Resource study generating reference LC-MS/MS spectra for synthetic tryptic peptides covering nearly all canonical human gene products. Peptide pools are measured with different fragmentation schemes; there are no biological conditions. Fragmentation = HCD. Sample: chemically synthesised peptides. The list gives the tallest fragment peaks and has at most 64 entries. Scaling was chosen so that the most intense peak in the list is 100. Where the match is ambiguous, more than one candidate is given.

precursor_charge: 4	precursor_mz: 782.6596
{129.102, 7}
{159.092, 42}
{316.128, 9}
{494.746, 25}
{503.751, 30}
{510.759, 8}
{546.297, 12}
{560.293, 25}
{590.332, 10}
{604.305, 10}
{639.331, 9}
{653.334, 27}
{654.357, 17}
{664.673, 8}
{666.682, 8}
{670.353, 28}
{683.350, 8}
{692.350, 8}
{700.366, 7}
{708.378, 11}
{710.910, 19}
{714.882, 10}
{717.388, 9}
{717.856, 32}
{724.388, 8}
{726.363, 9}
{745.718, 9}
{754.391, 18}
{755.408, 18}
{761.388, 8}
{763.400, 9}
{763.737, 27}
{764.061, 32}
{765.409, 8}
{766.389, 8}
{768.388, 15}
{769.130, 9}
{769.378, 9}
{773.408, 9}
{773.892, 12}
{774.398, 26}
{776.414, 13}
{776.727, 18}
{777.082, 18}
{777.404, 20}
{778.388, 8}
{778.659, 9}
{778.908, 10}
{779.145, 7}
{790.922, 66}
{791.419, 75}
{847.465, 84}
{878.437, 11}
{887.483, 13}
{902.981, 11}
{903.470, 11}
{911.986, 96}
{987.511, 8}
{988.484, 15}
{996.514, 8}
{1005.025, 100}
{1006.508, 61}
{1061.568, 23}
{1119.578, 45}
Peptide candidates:
* VSGPHEALSQLWELC(+57.02)LQWLRPEIHTK (90%)
Monoisotopic mass: 3126.6073 Da
Share of listed intensity explained: 61%
Bond coverage: 8 of 25
Identified fragments:
{129.102, 7} y1-18
{159.092, 42} W immonium
{316.128, 9} int. WE
{494.746, 25} b10-18(2+)
{503.751, 30} b10(2+)
{510.759, 8} unassigned
{546.297, 12} unassigned
{560.293, 25} b11(2+)
{590.332, 10} y9(2+)
{604.305, 10} unassigned
{639.331, 9} unassigned
{653.334, 27} b12(2+)
{654.357, 17} unassigned
{664.673, 8} unassigned
{666.682, 8} unassigned
{670.353, 28} y15(3+)
{683.350, 8} unassigned
{692.350, 8} unassigned
{700.366, 7} unassigned
{708.378, 11} unassigned
{710.910, 19} y11(2+)
{714.882, 10} unassigned
{717.388, 9} unassigned
{717.856, 32} b13(2+)
{724.388, 8} unassigned
{726.363, 9} unassigned
{745.718, 9} unassigned
{754.391, 18} unassigned
{755.408, 18} unassigned
{761.388, 8} unassigned
{763.400, 9} unassigned
{763.737, 27} unassigned
{764.061, 32} unassigned
{765.409, 8} unassigned
{766.389, 8} unassigned
{768.388, 15} unassigned
{769.130, 9} unassigned
{769.378, 9} unassigned
{773.408, 9} unassigned
{773.892, 12} unassigned
{774.398, 26} b14(2+)
{776.414, 13} unassigned
{776.727, 18} unassigned
{777.082, 18} unassigned
{777.404, 20} unassigned
{778.388, 8} unassigned
{778.659, 9} unassigned
{778.908, 10} unassigned
{779.145, 7} unassigned
{790.922, 66} y12(2+)
{791.419, 75} y12(2+) iso1
{847.465, 84} y13(2+)
{878.437, 11} b9
{887.483, 13} unassigned
{902.981, 11} y14-18(2+)
{903.470, 11} y14-17(2+)
{911.986, 96} y14(2+)
{987.511, 8} unassigned
{988.484, 15} b10-18
{996.514, 8} y15-17(2+)
{1005.025, 100} y15(2+)
{1006.508, 61} unassigned
{1061.568, 23} y16(2+)
{1119.578, 45} b11